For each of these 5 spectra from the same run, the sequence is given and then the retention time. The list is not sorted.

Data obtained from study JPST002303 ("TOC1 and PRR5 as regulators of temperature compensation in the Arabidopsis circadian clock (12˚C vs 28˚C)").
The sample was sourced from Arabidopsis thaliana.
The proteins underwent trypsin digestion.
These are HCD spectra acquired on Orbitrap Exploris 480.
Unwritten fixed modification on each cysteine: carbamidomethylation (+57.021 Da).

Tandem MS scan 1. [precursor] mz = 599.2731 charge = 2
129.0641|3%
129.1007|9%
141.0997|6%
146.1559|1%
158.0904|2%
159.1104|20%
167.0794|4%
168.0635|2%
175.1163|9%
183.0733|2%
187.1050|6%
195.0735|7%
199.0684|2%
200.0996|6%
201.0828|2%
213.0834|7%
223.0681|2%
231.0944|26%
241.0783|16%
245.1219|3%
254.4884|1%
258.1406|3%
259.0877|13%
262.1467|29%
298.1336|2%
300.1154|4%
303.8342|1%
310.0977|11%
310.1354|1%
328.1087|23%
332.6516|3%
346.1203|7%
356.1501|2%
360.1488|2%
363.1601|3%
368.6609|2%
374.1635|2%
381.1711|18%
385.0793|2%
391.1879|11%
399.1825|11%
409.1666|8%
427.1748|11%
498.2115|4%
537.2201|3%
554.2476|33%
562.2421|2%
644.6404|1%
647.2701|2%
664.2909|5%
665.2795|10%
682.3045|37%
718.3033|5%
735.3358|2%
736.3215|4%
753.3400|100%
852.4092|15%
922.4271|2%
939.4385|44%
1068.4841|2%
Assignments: 753.3400 (y6) | 939.4385 (y8) | 682.3045 (y5) | 554.2476 (y4) | 262.1467 (y2) | 231.0944 (a2) | 328.1087 (b3-H2O) | 159.1104 (int SV-CO) | 241.0783 (b2-H2O) | 852.4092 (y7) | 259.0877 (b2) | 427.1748 (b4-H2O) | 391.1879 (y3) | 665.2795 (y5-NH3) | 175.1163 (y1) | 346.1203 (b3) | 187.1050 (int SV) | 200.0996 (int AQ) | 664.2909 (y5-H2O) | 736.3215 (y6-NH3) | 498.2115 (b5-H2O) | 332.6516 (y5-H2O 2+) | 245.1219 (y2-NH3) | 258.1406 (int SVA) | 537.2201 (y4-NH3) | 363.1601 (int AQY) | 158.0904 (y1-NH3) | 735.3358 (y6-H2O) | 374.1635 (y3-NH3) | 1068.4841 (y9) | 368.6609 (y6-NH3 2+)
Best hit: EESVAQYESR, 0.99
Eluted at 20.0 min

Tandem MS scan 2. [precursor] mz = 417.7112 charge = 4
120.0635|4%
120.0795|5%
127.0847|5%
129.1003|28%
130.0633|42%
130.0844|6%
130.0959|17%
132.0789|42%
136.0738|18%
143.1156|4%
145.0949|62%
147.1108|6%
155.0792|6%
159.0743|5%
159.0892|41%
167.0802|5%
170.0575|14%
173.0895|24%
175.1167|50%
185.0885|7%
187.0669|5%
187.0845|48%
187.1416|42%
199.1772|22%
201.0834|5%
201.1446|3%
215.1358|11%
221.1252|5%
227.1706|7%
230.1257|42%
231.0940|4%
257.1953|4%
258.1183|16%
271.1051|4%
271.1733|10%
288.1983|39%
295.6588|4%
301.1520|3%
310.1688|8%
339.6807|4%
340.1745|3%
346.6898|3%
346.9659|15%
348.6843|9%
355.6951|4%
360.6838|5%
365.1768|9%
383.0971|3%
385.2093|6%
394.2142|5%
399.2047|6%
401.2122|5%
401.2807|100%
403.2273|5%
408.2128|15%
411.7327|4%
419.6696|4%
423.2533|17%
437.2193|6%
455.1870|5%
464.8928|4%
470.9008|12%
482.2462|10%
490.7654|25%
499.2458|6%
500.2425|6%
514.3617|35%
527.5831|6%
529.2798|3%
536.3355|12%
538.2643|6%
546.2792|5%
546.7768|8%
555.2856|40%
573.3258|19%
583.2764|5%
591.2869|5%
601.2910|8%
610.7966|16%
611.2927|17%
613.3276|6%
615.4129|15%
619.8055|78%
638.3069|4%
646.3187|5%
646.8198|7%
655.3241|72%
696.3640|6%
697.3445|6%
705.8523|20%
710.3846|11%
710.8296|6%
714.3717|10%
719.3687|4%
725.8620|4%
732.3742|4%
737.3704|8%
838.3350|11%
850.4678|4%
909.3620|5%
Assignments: 401.2807 (y3) | 619.8055 (y10 2+) | 655.3241 (y11 2+) | 145.0949 (int TA-CO) | 175.1167 (y1) | 230.1257 (a2) | 159.0892 (W immonium) | 555.2856 (y9 2+) | 288.1983 (y2) | 490.7654 (y8 2+) | 173.0895 (int TA) | 199.1772 (int LL-CO) | 705.8523 (y12 2+) | 573.3258 (y5) | 611.2927 (y10-NH3 2+) | 258.1183 (b2) | 610.7966 (y10-H2O 2+) | 470.9008 (y12 3+) | 710.3846 (y6) | 271.1733 (y2-NH3) | 546.7768 (y9-NH3 2+) | 646.8198 (y11-H2O 2+ isotope) | 227.1706 (int LL) | 437.2193 (y11 3+) | 155.0792 (int TA-H2O) | 546.2792 (y9-H2O 2+) | 201.0834 (int AE) | 646.3187 (y11-H2O 2+) | 355.6951 (y6 2+) | 201.1446 (y3 2+) | 346.6898 (y6-H2O 2+)
Best hit: AWTAEENRHGDLLR, 0.99
Eluted at 32.4 min

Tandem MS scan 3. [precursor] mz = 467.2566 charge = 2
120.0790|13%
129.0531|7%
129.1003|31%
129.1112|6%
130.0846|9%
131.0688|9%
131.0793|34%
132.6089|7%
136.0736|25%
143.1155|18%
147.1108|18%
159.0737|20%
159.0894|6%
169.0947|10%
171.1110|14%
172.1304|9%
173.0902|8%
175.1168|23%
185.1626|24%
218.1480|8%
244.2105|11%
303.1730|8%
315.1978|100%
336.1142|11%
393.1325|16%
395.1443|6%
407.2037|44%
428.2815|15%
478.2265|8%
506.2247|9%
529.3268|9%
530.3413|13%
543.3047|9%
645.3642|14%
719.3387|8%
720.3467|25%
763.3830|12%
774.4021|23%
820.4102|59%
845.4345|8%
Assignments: 315.1978 (y3) | 820.4102 (y8) | 129.1003 (y1-H2O) | 136.0736 (Y immonium) | 147.1108 (y1) | 143.1155 (a2) | 393.1325 (int GGYD) | 428.2815 (y4) | 171.1110 (b2) | 763.3830 (y7) | 336.1142 (int GYD) | 169.0947 (int PA) | 543.3047 (y5) | 130.0846 (y1-NH3) | 506.2247 (b5) | 218.1480 (y2) | 478.2265 (a5)
Best hit: IGGYDIPAK, 0.99
Eluted at 34.5 min

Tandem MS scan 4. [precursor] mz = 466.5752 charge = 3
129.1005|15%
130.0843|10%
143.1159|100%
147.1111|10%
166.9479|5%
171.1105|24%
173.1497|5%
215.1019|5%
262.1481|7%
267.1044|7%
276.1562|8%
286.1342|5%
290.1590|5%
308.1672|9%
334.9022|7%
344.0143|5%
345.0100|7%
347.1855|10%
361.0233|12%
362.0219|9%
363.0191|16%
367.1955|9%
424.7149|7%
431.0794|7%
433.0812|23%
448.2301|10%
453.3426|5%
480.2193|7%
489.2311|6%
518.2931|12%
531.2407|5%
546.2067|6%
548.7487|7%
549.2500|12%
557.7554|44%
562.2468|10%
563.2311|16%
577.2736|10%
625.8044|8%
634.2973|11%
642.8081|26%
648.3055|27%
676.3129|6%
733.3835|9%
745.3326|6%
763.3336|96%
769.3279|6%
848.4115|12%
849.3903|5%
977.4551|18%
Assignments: 143.1159 (a2) | 557.7554 (y9 2+) | 642.8081 (y11 2+) | 171.1105 (b2) | 977.4551 (y8) | 129.1005 (y1-H2O) | 848.4115 (y7) | 518.2931 (y4) | 549.2500 (y9-NH3 2+) | 634.2973 (y11-NH3 2+) | 130.0843 (y1-NH3) | 147.1111 (y1) | 367.1955 (y6 2+) | 733.3835 (y6) | 308.1672 (int GIH) | 480.2193 (y8-H2O 2+) | 267.1044 (int HE) | 424.7149 (y7 2+) | 548.7487 (y9-H2O 2+) | 489.2311 (y8 2+)
Best hit: LGIHEDSQNRTK, 0.99
Eluted at 6.1 min

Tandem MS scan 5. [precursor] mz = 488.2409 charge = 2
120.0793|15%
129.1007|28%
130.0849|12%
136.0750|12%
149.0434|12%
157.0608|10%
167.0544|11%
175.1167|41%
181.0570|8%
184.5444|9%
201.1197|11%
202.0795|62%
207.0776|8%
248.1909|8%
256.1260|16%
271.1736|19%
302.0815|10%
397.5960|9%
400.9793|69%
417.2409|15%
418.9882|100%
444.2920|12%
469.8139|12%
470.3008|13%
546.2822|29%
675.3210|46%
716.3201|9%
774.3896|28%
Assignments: 202.0795 (b2) | 675.3210 (y5) | 175.1167 (y1) | 546.2822 (y4) | 774.3896 (y6) | 417.2409 (y3)
Best hit: SNVEELER, 0.99
Eluted at 18.5 min